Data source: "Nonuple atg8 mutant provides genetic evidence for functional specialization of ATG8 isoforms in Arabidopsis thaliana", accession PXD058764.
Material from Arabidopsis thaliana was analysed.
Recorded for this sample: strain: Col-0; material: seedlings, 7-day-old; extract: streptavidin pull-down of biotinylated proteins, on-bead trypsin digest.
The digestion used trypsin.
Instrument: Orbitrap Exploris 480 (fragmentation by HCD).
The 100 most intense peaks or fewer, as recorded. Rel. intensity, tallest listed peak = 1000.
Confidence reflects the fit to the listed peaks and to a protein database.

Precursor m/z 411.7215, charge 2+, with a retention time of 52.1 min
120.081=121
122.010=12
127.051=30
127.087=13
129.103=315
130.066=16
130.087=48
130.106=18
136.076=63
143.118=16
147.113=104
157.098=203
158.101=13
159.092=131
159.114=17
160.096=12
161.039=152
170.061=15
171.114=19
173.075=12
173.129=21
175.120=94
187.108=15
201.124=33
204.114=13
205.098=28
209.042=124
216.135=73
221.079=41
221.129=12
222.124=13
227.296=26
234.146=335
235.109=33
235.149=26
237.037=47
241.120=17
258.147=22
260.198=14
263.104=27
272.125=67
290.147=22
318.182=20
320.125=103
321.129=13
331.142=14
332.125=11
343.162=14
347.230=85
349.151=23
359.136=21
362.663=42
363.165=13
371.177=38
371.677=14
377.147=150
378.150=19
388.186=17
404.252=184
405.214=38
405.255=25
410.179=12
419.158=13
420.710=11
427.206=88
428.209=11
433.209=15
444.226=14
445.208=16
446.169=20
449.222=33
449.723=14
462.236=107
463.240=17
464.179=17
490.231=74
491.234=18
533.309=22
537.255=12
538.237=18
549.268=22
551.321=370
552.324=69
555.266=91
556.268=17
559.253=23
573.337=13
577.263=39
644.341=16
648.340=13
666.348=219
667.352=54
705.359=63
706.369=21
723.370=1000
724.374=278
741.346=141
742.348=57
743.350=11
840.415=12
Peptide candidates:
  VGDFGLSK, probability 0.99
Modified residues: none
Elemental formula: C37H59N9O12
Theoretical neutral mass: 821.4283 Da
Mass error: +0.2 ppm
Share of listed intensity explained: 68%
Cleavages seen: 7 of 7
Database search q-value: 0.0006
Neutral mass: 821.428 Da
Peak annotations: 120.081: immonium F | 129.103: a2 | 130.087: y1-NH3 | 130.106: a2 isotope | 143.118: int. GL-CO | 147.113: y1 | 157.098: b2 | 158.101: b2 isotope | 171.114: int. GL | 173.129: int. LS-CO | 201.124: int. LS | 205.098: int. FG | 216.135: y2-H2O | 234.146: y2 | 235.109: int. DF-CO | 235.149: y2 isotope | 258.147: int. GLS | 263.104: int. DF | 272.125: b3 | 318.182: int. FGL | 320.125: int. GDF | 321.129: int. GDF isotope | 347.230: y3 | 377.147: int. GDFG | 378.150: int. GDFG isotope | 404.252: y4 | 405.214: int. FGLS | 405.255: y4 isotope | 433.209: int. DFGL | 533.309: y5-H2O | 551.321: y5 | 552.324: y5 isotope | 648.340: y6-H2O | 666.348: y6 | 667.352: y6 isotope | 705.359: y7-H2O | 706.369: y7-H2O isotope | 723.370: y7 | 724.374: y7 isotope